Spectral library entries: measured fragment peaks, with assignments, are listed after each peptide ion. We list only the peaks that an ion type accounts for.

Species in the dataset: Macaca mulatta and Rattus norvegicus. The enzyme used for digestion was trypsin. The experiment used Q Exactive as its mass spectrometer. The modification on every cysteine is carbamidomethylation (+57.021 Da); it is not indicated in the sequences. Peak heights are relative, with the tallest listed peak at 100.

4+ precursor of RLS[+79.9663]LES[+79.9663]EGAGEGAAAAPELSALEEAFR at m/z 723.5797
199.107;18% "PE-CO internal"
200.102;8% "GAA internal"
214.117;6% "AAA internal"
227.100;65% "PE internal"
244.091;31% "GEG internal"
270.188;15% "b2"
271.138;16% "GAAA internal"
298.138;5% "APE internal"
315.127;8% "EGAG internal"
322.184;19% "y2"
339.210;7% "b3-H3PO4"
340.184;29% "PEL internal"
393.221;19% "y3"
409.206;9% "y7-H2O++"
452.294;9% "b4-H3PO4"
467.702;10% "b8-H3PO4++"
498.251;7% "PELSA internal"
503.225;5% "b9-H3PO4++"
522.262;42% "y4"
531.730;8% "b10-H3PO4++"
624.762;16% "b12-H3PO4++"
631.317;18% "y11++"
651.302;96% "y5"
679.314;22% "b5"
748.335;6% "b6-H3PO4"
764.387;79% "y6"
835.428;39% "y7"
877.378;10% "b7-H3PO4"
922.454;100% "y8"
934.392;22% "b8-H3PO4"
1005.423;30% "b9-H3PO4"
1032.373;7% "b8"
1035.528;35% "y9"
1062.450;20% "b10-H3PO4"
1103.409;18% "b9"
1164.574;17% "y10"
1261.638;78% "y11"
1332.673;8% "y12"
1532.660;16% "b16-H3PO4"
Estimated probability: 99%

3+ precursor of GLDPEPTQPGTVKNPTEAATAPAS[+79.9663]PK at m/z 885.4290
199.107;66% "PT internal"
213.086;21% "DP internal"
227.101;100% "PE internal"
244.164;45% "y2"
286.138;37% "b3"
309.154;54% "PTQ-H2O internal"
327.164;56% "PTQ internal"
342.128;33% "DPE internal"
383.190;19% "b4"
481.277;62% "y5-H3PO4"
483.290;32% "PGTVK internal"
512.230;32% "b5"
553.260;51% "PEPTQ internal"
579.250;84% "y5"
650.285;35% "y6"
653.356;27% "y7-H3PO4"
751.335;45% "y7"
795.434;35% "y9-H3PO4"
822.372;31% "y8"
838.393;23% "b8"
859.951;55% "y18-H3PO4++"
893.408;41% "y9"
900.435;18% "y18-NH3++"
908.941;71% "y18++"
924.472;52% "y10-H3PO4"
1072.021;50% "y21++"
1076.477;23% "b11-NH3"
1136.076;18% "y23-H3PO4++"
1220.554;63% "y12"
1334.600;19% "y13"
1364.714;19% "y14-H3PO4"
Estimated probability: 99%

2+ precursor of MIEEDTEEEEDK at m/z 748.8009
104.053;11% "M immonium"
129.102;31% "y1-H2O"
130.086;5% "y1-NH3"
147.112;8% "y1"
213.086;4% "TE-H2O internal"
215.137;12% "IE-CO internal"
217.080;3% "DT internal"
217.136;100% "a2"
231.097;5% "TE internal"
241.080;7% "EE-H2O internal"
243.133;13% "IE internal"
244.127;5% "y2-H2O"
245.131;21% "b2"
259.090;6% "EE internal"
262.139;7% "y2"
373.167;5% "y3-H2O"
374.171;6% "b3"
391.181;4% "y3"
502.211;3% "y4-H2O"
520.222;8% "y4"
649.264;11% "y5"
879.354;12% "y7"
994.380;14% "y8"
1105.417;5% "y9-H2O"
1123.422;16% "y9"
1234.449;9% "y10-H2O"
1252.466;36% "y10"
1365.556;5% "y11"
Estimated probability: 99%

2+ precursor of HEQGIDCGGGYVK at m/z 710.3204
101.071;5% "Q immonium"
102.055;10% "E immonium"
110.071;100% "H immonium"
129.102;55% "y1-H2O"
130.086;33% "y1-NH3"
136.075;55% "Y immonium"
147.112;49% "y1"
239.113;30% "a2"
246.180;27% "y2"
249.098;24% "b2-H2O"
267.108;71% "b2"
377.154;29% "b3-H2O"
395.165;5% "b3"
466.266;5% "y4"
523.288;11% "y5"
580.302;12% "y6"
701.809;5% "precursor-NH3++"
1008.443;5% "y10-NH3"
1011.391;34% "b10"
1025.462;14% "y10"
1135.510;5% "y11-H2O"
1136.509;19% "y11-NH3"
1146.458;11% "a11"
1153.536;23% "y11"
1174.450;33% "b11"
1273.519;5% "b12"
1282.569;22% "y12"
Estimated probability: 99%